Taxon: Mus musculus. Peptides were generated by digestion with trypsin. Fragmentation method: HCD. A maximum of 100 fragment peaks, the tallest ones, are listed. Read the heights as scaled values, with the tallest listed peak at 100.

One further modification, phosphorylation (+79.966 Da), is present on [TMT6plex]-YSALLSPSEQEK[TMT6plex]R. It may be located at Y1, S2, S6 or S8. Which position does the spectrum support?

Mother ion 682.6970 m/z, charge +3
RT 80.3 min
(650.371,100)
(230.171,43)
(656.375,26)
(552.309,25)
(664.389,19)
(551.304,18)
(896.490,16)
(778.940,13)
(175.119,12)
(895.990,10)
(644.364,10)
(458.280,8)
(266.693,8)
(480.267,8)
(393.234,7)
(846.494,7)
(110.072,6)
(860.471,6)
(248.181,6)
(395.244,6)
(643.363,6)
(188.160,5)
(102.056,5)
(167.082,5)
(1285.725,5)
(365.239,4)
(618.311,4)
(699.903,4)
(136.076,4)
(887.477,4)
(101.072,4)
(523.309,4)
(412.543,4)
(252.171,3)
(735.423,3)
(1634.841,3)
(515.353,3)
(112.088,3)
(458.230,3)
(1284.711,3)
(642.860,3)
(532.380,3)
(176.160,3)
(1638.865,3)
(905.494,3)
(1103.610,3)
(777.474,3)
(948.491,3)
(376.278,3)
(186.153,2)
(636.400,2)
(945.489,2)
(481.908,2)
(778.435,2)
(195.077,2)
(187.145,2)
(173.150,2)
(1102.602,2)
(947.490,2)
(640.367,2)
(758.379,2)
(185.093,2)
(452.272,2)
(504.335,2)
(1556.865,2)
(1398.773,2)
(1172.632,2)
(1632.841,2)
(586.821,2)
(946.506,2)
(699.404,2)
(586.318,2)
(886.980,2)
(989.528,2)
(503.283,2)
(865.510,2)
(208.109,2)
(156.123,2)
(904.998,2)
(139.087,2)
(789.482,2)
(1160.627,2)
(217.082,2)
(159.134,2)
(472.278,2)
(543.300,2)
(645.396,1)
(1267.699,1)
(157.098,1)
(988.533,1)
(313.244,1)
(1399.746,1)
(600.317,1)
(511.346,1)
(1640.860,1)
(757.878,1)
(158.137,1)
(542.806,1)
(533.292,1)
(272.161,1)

The assignment to S6 agrees with y(6)++ at 503.283 and y(7)+ at 1102.602, while the assignment to S8 does not. On the basis of b(2)+ at 480.267, b(3)+ at 551.304 and b(4)+ at 664.389, the site that fits is S6, not S2. The ions b(2)+ at 480.267, b(3)+ at 551.304 and b(4)+ at 664.389 fit S6 and not Y1. The modification is on S6: [TMT6plex]-YSALLS[Phospho]PSEQEK[TMT6plex]R.

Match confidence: 0.99
Peak labels: 101.072 -> imm(Q), 102.056 -> imm(E), 112.088 -> imm(R-NH3), 136.076 -> imm(Y), 175.119 -> y(1)+, 230.171 -> cleaved tag, 266.693 -> y(2)++, 272.161 -> int(SAL), 365.239 -> a(1)+, 393.234 -> b(1)+, 395.244 -> y(4)++, 452.272 -> a(2)+, 480.267 -> b(2)+, 503.283 -> y(6)++, 515.353 -> y(2)-NH3+, 523.309 -> a(3)+, 532.380 -> y(2)+, 533.292 -> b(3)-H2O+, 542.806 -> y(7)-H2O++, 543.300 -> y(7)-NH3++, 551.304 -> b(3)+, 586.318 -> y(8)-H3PO4++, 586.821 -> y(8)-H3PO4++ 13C, 642.860 -> y(9)-H3PO4++, 664.389 -> b(4)+, 699.404 -> y(10)-H3PO4++, 777.474 -> b(5)+, 778.435 -> y(12)-H3PO4++, 789.482 -> y(4)+, 846.494 -> b(6)-H3PO4+, 988.533 -> y(6)-NH3+, 989.528 -> y(6)-NH3+ 13C, 1102.602 -> y(7)+, 1103.610 -> y(7)+ 13C, 1284.711 -> y(9)-H3PO4+, 1285.725 -> y(9)-H3PO4+ 13C